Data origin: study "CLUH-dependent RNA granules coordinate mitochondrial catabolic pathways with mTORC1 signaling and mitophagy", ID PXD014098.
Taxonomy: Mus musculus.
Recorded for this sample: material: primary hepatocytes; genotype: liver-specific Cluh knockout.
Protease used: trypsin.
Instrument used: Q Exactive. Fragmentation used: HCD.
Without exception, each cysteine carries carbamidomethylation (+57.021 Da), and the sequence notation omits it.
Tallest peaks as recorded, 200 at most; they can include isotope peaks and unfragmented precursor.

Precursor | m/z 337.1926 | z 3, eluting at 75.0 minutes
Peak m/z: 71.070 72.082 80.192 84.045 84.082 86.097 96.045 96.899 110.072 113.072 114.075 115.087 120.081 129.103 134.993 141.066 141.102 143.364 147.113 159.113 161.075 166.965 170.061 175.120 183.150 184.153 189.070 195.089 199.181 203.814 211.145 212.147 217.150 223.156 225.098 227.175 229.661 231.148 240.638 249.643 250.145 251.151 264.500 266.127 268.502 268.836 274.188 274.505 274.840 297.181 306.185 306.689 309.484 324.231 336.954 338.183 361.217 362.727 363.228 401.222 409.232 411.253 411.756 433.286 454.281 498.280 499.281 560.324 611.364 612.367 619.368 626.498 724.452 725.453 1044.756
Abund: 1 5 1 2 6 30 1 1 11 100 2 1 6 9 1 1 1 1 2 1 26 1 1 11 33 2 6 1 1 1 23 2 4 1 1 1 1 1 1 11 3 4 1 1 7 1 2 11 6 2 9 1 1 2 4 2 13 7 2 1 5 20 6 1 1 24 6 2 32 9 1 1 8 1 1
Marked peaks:
mz,ion
175.120,y1
274.188,y2
361.217,y3
498.280,y4
249.643,y4 2+
611.364,y5
306.185,y5 2+
724.452,y6
362.727,y6 2+
411.253,y7 2+
274.505,y7 3+
189.070,b2
240.638,y4-H2O 2+
297.181,y5-H2O 2+
161.075,a2
183.150,internal PL-CO
199.181,internal LL-CO
211.145,internal PL
223.156,internal LH-CO
225.098,internal HS
227.175,internal LL
251.151,internal LH
324.231,internal PLL
338.183,internal LHS
72.082,imm(V)
86.097,imm(L/I)
110.072,imm(H)
184.153,internal PL-CO M+1
212.147,internal PL M+1
250.145,y4 2+ M+1
274.840,y7 3+ M+1
306.689,y5 2+ M+1
363.228,y6 2+ M+1
411.756,y7 2+ M+1
499.281,y4 M+1
612.367,y5 M+1
725.453,y6 M+1
Interpretation: GMPLLHSVR, confident
Modifications: none
Molecular formula: C44H76N14O11S
Precursor mass error: +2.1 ppm
Share of listed intensity explained: 65%
Backbone bonds with an ion: 7 of 8
Protein match: Long-chain fatty acid transport protein 5 (Slc27a5, Q4LDG0)
Location: 209-217
Precursor neutral mass: 1008.556 Da